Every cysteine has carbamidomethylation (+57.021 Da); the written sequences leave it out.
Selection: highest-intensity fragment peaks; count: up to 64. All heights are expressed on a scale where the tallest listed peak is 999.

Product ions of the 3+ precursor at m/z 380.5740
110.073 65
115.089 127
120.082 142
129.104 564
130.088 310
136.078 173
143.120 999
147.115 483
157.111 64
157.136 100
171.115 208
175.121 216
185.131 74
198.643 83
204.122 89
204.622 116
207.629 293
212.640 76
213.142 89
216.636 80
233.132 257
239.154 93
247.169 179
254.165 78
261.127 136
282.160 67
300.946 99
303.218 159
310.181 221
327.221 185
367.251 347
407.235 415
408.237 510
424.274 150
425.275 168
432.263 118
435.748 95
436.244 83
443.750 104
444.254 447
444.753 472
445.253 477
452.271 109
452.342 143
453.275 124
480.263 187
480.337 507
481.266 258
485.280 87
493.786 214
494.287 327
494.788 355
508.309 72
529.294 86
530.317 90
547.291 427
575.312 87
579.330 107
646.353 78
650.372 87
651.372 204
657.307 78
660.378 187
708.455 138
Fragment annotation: y1 at 175.121 | y2 at 303.218 | y3 at 432.263 | y3++ at 216.636 | y4 at 547.291 | y5 at 660.378 | b2 at 254.165 | b3 at 367.251 | b4 at 480.337 | b6 at 708.455 | y1-H2O at 157.111 | y3-H2O++ at 207.629 | a4 at 452.342
Rank 1: RPILIDEKR, 65%; or RPIIIDEKR, 35%
Precursor neutral mass: 1138.700 Da

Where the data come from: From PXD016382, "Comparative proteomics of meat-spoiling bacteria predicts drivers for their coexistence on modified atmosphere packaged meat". The sample: material: bacterial cells; medium: meat simulation medium; time: exponential growth phase. The peptides result from digestion with trypsin. Instrument: Q Exactive HF-X; fragmentation: HCD.